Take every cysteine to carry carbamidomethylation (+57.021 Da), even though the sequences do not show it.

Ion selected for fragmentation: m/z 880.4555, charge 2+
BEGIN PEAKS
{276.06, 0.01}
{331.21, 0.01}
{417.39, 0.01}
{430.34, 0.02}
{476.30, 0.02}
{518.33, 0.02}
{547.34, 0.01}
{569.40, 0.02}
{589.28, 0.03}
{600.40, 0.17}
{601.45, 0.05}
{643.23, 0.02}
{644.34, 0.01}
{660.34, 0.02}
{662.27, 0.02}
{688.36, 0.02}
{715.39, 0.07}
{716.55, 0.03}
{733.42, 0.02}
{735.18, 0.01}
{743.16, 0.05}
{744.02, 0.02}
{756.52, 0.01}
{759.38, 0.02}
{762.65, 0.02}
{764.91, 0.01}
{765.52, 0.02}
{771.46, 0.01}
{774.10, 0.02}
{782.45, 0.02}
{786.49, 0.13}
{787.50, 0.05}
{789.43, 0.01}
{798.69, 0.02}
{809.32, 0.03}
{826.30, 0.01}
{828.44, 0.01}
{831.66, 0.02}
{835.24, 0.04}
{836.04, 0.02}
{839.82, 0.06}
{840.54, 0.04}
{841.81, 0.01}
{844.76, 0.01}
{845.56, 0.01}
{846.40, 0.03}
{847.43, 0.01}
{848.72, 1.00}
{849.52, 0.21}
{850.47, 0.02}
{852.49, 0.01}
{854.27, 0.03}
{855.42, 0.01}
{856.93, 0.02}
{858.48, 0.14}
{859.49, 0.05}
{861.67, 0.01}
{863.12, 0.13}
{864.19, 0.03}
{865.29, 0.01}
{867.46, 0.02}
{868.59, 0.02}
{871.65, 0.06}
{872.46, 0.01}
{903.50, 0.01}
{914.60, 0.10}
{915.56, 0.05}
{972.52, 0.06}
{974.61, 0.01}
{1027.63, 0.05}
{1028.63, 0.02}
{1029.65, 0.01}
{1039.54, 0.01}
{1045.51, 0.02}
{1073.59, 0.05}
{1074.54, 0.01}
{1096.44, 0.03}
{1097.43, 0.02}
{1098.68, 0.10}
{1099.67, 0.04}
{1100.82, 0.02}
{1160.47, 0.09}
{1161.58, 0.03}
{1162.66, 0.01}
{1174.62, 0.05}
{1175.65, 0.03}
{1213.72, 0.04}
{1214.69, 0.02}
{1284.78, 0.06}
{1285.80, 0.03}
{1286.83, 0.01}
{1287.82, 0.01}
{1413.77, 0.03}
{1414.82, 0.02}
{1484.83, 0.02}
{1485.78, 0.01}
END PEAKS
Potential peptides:
1) M[+15.9949]QAEADALKADGIVGVR - confident
Mods: oxidation on M1; Monoisotopic mass: 1758.8934 Da; Precursor mass error: +1.7 ppm; Matched intensity: 33%; Bonds covered: 10 of 16; Taxon: Mycobacterium tuberculosis; Measured neutral mass: 1758.896 Da; Order not shown by the fragments: M1-Q2, G12-R17
Fragment matches: 600.40 [y6], 715.39 [y7], 786.49 [y8], 914.60 [y9], 1027.63 [y10], 1098.68 [y11], 1213.72 [y12], 1284.78 [y13], 1413.77 [y14], 743.16 [y15^2+], 662.27 [b6], 846.40 [b8], 1045.51 [b10], 1160.47 [b11], 871.65 [prec-H2O^2+], 601.45 [y6 iso1], 716.55 [y7 iso1], 787.50 [y8 iso1], 847.43 [b8 iso1], 915.56 [y9 iso1], 1099.67 [y11 iso1], 1161.58 [b11 iso1], 1214.69 [y12 iso1], 1285.80 [y13 iso1], 1414.82 [y14 iso1]

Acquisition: The sample material stems from Mycobacterium tuberculosis variant bovis BCG. Sample conditions: strain: BCG; material: membrane vesicles; extract: SDS-PAGE in-gel tryptic digest. The protein sample was treated with trypsin for digestion. Mass spectrometer: LTQ Orbitrap Velos Pro. Fragment masses are of low resolution, good to about 0.5 m/z.